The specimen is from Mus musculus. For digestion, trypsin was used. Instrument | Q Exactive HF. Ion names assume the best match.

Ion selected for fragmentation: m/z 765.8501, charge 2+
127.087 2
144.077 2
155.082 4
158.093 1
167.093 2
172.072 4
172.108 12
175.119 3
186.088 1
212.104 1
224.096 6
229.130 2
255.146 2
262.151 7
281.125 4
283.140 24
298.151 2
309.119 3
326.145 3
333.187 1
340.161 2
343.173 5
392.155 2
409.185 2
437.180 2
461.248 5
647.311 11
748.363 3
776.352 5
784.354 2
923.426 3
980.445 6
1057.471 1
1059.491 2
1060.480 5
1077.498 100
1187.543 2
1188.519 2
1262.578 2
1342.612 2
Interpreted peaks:
| m/z | ion |
|---|---|
| 175.119 | y1 |
| 333.187 | y3 |
| 461.248 | y4 |
| 647.311 | y6 |
| 776.352 | y7 |
| 923.426 | y8 |
| 980.445 | y9 |
| 1077.498 | y10 |
| 1262.578 | y12 |
| 172.072 | b2 |
| 326.145 | b4 |
| 158.093 | y1-NH3 |
| 1059.491 | y10-H2O |
| 1060.480 | y10-NH3 |
| 1187.543 | y11-H2O |
| 1188.519 | y11-NH3 |
| 1342.612 | y13-NH3 |
| 437.180 | b5-NH3 |
| 144.077 | a2 |
| 298.151 | a4 |
| 127.087 | GP-CO internal |
| 155.082 | GP internal |
| 186.088 | GQ internal |
| 212.104 | GPG internal |
| 283.140 | PGQ internal |
| 340.161 | GPGQ internal |
Leading candidate: (cam)-GGPGQPGFEGEQGTR (0.65) / none of these (0.35)